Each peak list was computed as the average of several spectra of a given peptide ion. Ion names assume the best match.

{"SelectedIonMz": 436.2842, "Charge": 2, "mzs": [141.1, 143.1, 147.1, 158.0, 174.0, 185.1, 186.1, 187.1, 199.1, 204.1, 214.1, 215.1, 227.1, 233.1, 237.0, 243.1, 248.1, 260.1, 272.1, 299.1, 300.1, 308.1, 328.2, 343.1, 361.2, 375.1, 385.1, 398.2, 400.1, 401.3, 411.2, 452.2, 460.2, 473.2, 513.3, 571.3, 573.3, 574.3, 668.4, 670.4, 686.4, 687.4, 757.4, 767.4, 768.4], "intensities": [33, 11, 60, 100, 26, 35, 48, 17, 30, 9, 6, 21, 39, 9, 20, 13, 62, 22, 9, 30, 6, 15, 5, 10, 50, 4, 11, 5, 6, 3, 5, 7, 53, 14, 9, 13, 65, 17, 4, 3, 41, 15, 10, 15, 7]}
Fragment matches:
147.1 y1
158.0 a2
186.1 b2
248.1 y2
299.1 b3
343.1 y3-H2O
361.2 y3
460.2 y4
573.3 y5
574.3 y5 M+1
668.4 y6-H2O
686.4 y6
687.4 y6 M+1
757.4 y7
Top candidate: NALIVLTK (99%)
Chemical formula: C40H74N10O11; Theoretical neutral mass: 870.5539 Da; Explained intensity: 57%; Bonds covered: 7 of 7

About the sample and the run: The biological material was derived from Zea mays. The peptide ions were fragmented by HCD. The fragment scans are low resolution (about ±0.5 m/z).